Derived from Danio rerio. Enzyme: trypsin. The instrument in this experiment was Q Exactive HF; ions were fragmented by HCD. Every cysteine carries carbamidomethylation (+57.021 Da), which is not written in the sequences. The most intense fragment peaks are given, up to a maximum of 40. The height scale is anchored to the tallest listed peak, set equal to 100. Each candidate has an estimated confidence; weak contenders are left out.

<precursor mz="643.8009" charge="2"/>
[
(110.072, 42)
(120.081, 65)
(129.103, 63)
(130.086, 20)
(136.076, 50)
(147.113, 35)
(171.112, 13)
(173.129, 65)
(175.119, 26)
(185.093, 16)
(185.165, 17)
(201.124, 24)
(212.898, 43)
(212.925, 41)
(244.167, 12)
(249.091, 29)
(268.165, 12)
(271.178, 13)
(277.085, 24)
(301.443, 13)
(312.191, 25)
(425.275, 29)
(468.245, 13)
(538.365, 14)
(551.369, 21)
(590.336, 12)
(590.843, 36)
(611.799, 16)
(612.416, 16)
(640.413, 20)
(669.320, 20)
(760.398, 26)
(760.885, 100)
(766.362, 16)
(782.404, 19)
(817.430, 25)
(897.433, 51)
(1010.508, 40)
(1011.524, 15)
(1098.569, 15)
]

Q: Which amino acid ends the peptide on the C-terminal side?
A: K, that is, lysine.

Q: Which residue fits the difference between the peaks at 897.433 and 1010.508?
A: The difference is 113.075, which corresponds to leucine or isoleucine (L/I), residue mass 113.084.

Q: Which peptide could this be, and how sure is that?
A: M(ox)EIDLNSFSSK
Conf.: 0.99

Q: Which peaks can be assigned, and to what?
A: 147.113 y1, 468.245 y4, 669.320 y6, 782.404 y7, 897.433 y8, 1010.508 y9, 277.085 b2, 129.103 y1-H2O, 130.086 y1-NH3, 249.091 a2, 611.799 prec-CH4SO++, 120.081 imm F

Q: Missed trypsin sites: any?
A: Missed sites: 0.